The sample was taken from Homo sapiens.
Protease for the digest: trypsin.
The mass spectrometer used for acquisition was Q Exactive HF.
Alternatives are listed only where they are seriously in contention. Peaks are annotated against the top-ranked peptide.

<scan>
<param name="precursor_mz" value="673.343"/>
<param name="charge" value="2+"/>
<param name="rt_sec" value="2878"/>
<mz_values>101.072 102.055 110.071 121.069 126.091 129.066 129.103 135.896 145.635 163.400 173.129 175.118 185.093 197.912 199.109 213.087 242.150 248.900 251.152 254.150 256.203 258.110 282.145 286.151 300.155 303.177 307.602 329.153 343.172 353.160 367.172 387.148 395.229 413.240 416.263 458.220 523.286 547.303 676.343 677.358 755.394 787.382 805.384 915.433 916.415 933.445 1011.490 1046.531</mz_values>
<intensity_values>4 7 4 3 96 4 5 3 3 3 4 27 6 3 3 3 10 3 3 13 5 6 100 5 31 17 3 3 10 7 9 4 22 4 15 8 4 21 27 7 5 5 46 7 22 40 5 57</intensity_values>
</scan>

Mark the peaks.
{"y1": 175.12, "y2": 303.18, "y3": 416.26, "y4": 547.30, "y5": 676.34, "y6": 805.38, "y7": 933.45, "y8": 1046.53, "b2": 300.16, "b3": 413.24, "y2-NH3": 286.15, "y6-H2O": 787.38, "y7-H2O": 915.43, "y7-NH3": 916.42, "y7-H2O²⁺": 458.22, "b2-H2O": 282.15, "b3-H2O": 395.23, "b4-H2O": 523.29, "a1": 102.06, "int LQ": 242.15, "int QE": 258.11, "int QEE": 387.15, "imm(Q)": 101.07, "imm(K(ac)-NH3)": 126.09}

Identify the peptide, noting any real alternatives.
EK[Acetyl]LQEEMLQR
Reliability: 98%

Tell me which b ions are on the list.
b2 and b3.

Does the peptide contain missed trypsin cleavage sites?
Count: 0.

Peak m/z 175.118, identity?
Ion: y1. m/z: 175.118. Corresponds to the last residue (R), charge 1+.